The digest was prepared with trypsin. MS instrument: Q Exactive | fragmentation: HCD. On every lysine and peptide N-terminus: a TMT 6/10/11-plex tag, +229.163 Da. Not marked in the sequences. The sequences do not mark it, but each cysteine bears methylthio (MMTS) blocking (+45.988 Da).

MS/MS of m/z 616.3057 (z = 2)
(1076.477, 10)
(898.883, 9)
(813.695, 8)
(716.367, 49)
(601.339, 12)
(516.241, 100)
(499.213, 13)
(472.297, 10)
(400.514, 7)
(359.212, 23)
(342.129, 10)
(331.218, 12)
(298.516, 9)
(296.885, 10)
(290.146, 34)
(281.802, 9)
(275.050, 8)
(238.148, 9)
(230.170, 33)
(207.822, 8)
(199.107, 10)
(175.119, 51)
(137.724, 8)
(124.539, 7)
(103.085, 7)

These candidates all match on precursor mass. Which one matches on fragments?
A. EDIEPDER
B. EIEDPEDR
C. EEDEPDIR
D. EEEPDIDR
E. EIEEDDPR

Answer: B

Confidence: very strong
Ions assigned: 516.24 -> y4 | 175.12 -> y1 | 716.37 -> b4 | 290.15 -> y2 | 230.17 -> tag ion | 359.21 -> b1 | 499.21 -> y4-NH3 | 601.34 -> b3 | 331.22 -> a1 | 472.30 -> b2 | 342.13 -> internal EDP